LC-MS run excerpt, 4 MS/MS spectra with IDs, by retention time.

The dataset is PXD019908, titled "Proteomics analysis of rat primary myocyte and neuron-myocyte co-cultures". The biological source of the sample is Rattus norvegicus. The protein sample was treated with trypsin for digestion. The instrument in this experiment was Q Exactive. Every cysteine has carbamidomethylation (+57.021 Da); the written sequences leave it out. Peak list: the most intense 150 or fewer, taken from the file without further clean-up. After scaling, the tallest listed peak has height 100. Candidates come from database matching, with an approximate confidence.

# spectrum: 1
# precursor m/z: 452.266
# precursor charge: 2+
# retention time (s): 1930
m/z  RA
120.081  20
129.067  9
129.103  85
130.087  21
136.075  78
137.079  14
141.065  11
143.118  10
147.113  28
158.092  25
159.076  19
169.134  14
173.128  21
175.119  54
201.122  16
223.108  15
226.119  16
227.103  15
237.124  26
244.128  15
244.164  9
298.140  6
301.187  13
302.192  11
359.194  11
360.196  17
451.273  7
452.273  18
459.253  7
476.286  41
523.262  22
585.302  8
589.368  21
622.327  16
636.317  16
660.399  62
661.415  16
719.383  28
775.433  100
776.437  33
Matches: {"KDAITTVR": "near certain, 99%"}
Stretches of unproven order: T5-V7
Fragment ions: y1-NH3 = 158.092, int TV-CO = 173.128, y1 = 175.119, int TV = 201.122, b2-H2O = 226.119, b2-NH3 = 227.103, b2 = 244.128, b3-NH3 = 298.140, y4-NH3 = 459.253, y4 = 476.286, y5 = 589.368, y6 = 660.399, y7 = 775.433, y7 isotope = 776.437

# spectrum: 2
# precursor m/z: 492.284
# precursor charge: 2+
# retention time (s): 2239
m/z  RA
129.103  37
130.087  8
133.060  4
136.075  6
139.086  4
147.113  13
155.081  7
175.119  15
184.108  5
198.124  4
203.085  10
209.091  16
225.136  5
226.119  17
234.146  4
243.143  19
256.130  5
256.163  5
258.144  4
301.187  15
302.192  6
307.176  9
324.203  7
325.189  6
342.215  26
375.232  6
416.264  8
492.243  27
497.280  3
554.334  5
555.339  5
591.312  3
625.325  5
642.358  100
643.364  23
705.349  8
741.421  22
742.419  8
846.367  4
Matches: {"NKVPELQR": "near certain, 98%"}
Stretches of unproven order: N1-K2, P4-E5, L6-Q7
Fragment ions: y1 = 175.119, b2-H2O = 225.136, b2-NH3 = 226.119, b2 = 243.143, b3-H2O = 324.203, b3-NH3 = 325.189, b3 = 342.215, y3 = 416.264, y5-NH3 = 625.325, y5 = 642.358, y5 isotope = 643.364, y6 = 741.421, y6 isotope = 742.419

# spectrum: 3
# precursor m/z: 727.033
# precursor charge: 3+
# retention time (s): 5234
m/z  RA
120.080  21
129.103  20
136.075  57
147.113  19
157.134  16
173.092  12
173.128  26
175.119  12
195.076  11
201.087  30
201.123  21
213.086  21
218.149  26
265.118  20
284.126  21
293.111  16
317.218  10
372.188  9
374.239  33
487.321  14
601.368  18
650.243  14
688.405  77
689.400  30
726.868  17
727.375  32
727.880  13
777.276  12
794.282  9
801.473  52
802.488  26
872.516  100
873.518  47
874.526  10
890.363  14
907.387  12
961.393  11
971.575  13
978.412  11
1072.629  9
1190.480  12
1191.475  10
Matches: {"YENNEGSLAETVAISNLGVAK": "near certain, 99%"}
Protein's organism: Rattus norvegicus | Stretches of unproven order: Y1-E2, N3-E5, G6-S7
Fragment ions: y1-H2O = 129.103, Y immonium = 136.075, y1 = 147.113, int AE-CO = 173.092, int AE = 201.087, y2-NH3 = 201.123, y2 = 218.149, a2 = 265.118, b2 = 293.111, y3 = 317.218, int SNLG = 372.188, y4 = 374.239, y5 = 487.321, y6 = 601.368, b5 = 650.243, y7 = 688.405, b7-NH3 = 777.276, b7 = 794.282, y8 = 801.473, y9 = 872.516, y9 isotope = 873.518, y9 2nd isotope = 874.526, b8-NH3 = 890.363, b8 = 907.387, b9-NH3 = 961.393, y10 = 971.575, b9 = 978.412, y11 = 1072.629, b11-H2O = 1190.480, b11-H2O isotope = 1191.475

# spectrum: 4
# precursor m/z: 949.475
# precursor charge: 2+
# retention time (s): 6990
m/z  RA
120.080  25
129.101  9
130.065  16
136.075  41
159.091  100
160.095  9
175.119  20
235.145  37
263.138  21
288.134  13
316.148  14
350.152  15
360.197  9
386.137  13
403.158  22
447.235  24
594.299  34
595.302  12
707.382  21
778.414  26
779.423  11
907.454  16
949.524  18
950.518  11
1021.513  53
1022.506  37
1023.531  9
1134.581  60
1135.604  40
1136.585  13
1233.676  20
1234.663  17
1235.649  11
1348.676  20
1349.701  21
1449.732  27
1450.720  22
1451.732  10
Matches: {"VYWTDVLNEAIFSANR": "near certain, 99%"}
Protein's organism: Rattus norvegicus | Stretches of unproven order: V1-Y2, A14-N15
Fragment ions: F immonium = 120.080, Y immonium = 136.075, W immonium = 159.091, W immonium isotope = 160.095, y1 = 175.119, a2 = 235.145, b2 = 263.138, int WT = 288.134, int TDV = 316.148, int YW = 350.152, y3 = 360.197, int WTD = 403.158, y4 = 447.235, y5 = 594.299, y5 isotope = 595.302, y6 = 707.382, y7 = 778.414, y7 isotope = 779.423, y8 = 907.454, y9 = 1021.513, y10 = 1134.581, y11 = 1233.676, y12 = 1348.676, y13 = 1449.732